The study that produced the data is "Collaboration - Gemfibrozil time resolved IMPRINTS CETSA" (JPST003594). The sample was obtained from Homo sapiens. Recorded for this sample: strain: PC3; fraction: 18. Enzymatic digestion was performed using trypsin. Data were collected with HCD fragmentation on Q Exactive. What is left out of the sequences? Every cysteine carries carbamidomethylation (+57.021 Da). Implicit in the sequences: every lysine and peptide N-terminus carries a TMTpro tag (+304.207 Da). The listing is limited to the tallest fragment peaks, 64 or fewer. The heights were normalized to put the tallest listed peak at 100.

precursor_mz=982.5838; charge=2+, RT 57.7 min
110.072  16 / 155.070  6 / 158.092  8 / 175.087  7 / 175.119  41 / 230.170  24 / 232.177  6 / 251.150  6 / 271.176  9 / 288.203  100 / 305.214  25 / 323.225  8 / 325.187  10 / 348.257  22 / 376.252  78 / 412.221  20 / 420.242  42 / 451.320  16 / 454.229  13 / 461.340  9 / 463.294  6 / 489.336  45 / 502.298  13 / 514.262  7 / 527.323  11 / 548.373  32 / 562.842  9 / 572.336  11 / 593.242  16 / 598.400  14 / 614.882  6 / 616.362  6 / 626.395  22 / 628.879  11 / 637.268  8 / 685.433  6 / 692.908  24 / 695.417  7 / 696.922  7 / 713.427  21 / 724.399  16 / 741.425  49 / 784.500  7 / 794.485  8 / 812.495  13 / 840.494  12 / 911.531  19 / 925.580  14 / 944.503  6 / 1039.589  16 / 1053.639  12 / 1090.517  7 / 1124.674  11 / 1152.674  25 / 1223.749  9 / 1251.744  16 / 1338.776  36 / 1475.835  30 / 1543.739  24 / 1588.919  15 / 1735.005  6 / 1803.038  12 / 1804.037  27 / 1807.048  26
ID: ALHSVLQAVPLNELR
Posterior probability: 0.99
Molecular formula: C82[13C]7H151N23[15N]2O24; Theoretical neutral mass: 1963.1539 Da; Precursor error: -0.5 ppm; Share of listed intensity explained: 68%; Cleavages seen: 11 of 14; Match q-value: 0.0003; Order not fixed by the main ion series: P10-E13
Ion assignments: 110.07 immonium H | 158.09 y1-17 | 175.12 y1 | 251.15 int LH | 271.18 y2-17 | 288.20 y2 | 305.21 cleaved tag | 325.19 int PLN | 348.26 a1 | 376.25 b1 | 454.23 int PLNE | 461.34 a2 | 489.34 b2 | 514.26 y4-17 | 527.32 b7^2 | 562.84 b8^2 | 598.40 a3 | 626.40 b3 | 685.43 a4 | 695.42 b4-18 | 713.43 b4 | 724.40 y6-17 | 741.43 y6 | 784.50 a5 | 794.49 b5-18 | 812.50 b5 | 840.49 y7 | 911.53 y8 | 925.58 b6 | 1039.59 y9 | 1053.64 b7 | 1124.67 b8 | 1152.67 y10 | 1223.75 b9 | 1251.74 y11 | 1338.78 y12 | 1475.84 y13 | 1588.92 y14